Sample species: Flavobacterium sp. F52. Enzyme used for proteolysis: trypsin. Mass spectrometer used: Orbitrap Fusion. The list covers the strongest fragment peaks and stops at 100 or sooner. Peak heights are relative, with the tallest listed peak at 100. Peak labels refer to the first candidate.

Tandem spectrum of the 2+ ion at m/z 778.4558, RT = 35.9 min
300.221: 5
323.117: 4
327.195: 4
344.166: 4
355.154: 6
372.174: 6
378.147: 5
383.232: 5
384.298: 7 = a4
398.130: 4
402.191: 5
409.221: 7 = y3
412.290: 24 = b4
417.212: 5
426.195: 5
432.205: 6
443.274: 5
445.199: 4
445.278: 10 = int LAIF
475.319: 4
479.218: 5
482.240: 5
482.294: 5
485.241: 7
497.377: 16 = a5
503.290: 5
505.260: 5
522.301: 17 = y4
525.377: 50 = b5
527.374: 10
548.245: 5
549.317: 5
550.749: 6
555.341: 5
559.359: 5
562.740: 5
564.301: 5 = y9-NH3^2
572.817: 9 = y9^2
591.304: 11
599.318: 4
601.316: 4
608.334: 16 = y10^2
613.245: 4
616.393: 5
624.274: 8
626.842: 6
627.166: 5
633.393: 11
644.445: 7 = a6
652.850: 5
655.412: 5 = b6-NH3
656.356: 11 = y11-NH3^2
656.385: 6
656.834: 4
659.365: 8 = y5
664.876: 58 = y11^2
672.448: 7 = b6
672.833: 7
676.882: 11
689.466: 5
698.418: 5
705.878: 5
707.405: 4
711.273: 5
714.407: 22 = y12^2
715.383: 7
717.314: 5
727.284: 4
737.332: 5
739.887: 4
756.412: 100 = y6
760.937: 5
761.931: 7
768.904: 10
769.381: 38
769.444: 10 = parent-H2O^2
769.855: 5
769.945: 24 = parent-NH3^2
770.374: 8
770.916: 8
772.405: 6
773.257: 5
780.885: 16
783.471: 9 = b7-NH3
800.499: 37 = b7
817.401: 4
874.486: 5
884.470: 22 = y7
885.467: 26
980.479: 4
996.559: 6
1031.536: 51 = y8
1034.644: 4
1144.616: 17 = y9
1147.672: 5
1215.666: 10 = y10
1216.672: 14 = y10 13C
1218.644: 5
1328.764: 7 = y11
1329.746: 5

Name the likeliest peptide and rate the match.
KVLAIFQPHLFSR
Reliability: high, 99%

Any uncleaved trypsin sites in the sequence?
1 found, after K1.